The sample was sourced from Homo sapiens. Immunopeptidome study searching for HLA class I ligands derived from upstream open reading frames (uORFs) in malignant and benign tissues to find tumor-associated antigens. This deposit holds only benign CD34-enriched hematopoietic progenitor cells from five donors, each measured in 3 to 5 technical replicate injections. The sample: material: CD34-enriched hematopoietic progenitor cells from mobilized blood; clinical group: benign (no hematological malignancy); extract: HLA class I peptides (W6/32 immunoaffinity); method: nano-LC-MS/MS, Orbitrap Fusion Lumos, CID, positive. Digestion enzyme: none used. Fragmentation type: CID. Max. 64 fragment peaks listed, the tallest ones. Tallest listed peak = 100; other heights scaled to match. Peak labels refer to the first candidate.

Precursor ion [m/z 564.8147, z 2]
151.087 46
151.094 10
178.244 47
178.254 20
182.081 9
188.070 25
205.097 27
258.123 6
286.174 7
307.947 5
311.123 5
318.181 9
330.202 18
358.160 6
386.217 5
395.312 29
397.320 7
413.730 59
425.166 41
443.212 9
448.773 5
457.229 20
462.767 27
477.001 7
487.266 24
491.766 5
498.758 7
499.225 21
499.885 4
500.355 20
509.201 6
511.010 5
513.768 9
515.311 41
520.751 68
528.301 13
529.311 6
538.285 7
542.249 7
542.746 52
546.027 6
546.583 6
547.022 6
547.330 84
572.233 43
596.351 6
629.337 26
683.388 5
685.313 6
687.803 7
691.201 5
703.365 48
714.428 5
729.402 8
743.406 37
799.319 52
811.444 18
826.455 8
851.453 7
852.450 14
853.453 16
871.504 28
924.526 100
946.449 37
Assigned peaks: 205.097 = y1 | 258.123 = b2 | 318.181 = y2 | 386.217 = b3 | 462.767 = b8 2+ | 596.351 = b5 | 683.388 = b6 | 743.406 = y6 | 811.444 = b7 | 871.504 = y7 | 924.526 = b8
Peptide call: WAKPLSQLW 0.99
PTMs: none
Mass error: +1.8 ppm
Share of listed intensity explained: 20%
Bonds covered: 6 of 8
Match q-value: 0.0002
From protein: Lysine-specific demethylase 4A (KDM4A, O75164)
Order taken from the database: W1-A2, P4-L5
Probably co-isolated: VVDEIFNEY (2+, m/z 564.27): 182.081 = y1 | 311.123 = y2 | 425.166 = y3 | 443.212 = b4 | 572.233 = y4 | 685.313 = y5 | 703.365 = b6 | 946.449 = b8